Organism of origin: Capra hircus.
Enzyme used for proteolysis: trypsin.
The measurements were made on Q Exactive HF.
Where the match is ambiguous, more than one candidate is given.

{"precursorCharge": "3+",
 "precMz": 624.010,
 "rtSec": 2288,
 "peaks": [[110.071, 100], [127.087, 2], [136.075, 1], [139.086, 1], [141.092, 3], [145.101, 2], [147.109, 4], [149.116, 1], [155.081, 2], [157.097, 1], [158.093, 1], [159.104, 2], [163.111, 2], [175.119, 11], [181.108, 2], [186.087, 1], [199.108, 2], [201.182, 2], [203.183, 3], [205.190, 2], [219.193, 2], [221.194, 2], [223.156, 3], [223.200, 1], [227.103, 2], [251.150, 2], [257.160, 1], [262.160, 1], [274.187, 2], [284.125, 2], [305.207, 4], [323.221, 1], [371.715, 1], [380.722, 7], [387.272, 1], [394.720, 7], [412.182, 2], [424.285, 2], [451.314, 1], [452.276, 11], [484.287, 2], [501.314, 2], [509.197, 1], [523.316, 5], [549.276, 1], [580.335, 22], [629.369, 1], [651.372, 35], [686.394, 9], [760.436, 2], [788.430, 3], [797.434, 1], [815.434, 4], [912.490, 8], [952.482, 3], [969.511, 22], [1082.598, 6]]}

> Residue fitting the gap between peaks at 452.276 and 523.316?
The interval measures 71.040 and matches alanine (A), residue mass 71.037.

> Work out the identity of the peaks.
H immonium = 110.07 | internal GP-CO = 127.09 | internal GP = 155.08 | y1-NH3 = 158.09 | y1 = 175.12 | internal GQ = 186.09 | internal PE-CO = 199.11 | internal HL-CO = 223.16 | internal PE = 227.10 | internal HL = 251.15 | y2-NH3 = 257.16 | y2 = 274.19 | internal GPE = 284.13 | y3 = 387.27 | b5++ = 394.72 | internal PEGQ = 412.18 | a1 = 424.29 | b1 = 452.28 | y4-NH3 = 484.29 | y4 = 501.31 | b2 = 523.32 | b3 = 580.34 | y5 = 629.37 | b4 = 651.37 | y6 = 686.39 | a5 = 760.44 | b5 = 788.43 | y7-H2O = 797.43 | y7 = 815.43 | y8 = 912.49 | y9-NH3 = 952.48 | y9 = 969.51 | y10 = 1082.60

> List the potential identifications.
[iTRAQ8plex]-FAGAHLGPEGQNLVR [0.99]